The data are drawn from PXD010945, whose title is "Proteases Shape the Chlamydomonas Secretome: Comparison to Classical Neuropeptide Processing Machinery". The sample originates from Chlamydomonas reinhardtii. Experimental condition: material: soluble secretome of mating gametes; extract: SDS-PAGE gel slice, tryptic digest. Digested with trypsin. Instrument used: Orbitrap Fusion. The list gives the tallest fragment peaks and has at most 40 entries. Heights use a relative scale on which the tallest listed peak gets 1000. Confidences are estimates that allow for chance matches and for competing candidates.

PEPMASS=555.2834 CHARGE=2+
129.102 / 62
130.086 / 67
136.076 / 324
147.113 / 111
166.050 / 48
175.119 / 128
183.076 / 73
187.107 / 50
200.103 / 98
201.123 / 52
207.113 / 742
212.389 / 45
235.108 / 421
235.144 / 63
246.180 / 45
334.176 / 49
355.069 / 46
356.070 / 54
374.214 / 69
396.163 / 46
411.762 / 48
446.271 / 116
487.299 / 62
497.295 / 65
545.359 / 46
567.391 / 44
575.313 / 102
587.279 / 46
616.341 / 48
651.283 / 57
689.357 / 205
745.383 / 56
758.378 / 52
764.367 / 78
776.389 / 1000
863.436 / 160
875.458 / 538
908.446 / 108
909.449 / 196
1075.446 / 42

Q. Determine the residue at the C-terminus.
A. Arginine (R)

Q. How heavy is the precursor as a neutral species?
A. Neutral mass: 1108.552 Da; formula: (m/z − 1.00728) × 2.

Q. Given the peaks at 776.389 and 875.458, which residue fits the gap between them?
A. Spacing 99.069 -> valine (V), residue mass 99.068.

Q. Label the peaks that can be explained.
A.
ion	m/z
y1	175.119
y4	446.271
y5	575.313
y6	689.357
y7	776.389
y8	875.458
b2	235.108
b3	334.176
y7-H2O	758.378
a2	207.113
internal VS	187.107
imm. Y	136.076

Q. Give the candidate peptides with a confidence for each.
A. {"AYVSNESAIR": "99%"}

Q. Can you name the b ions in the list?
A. b2 and b3.

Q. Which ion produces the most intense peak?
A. m/z 776.389 is due to y7, that is, the last 7 residues (SNESAIR), charge 1+.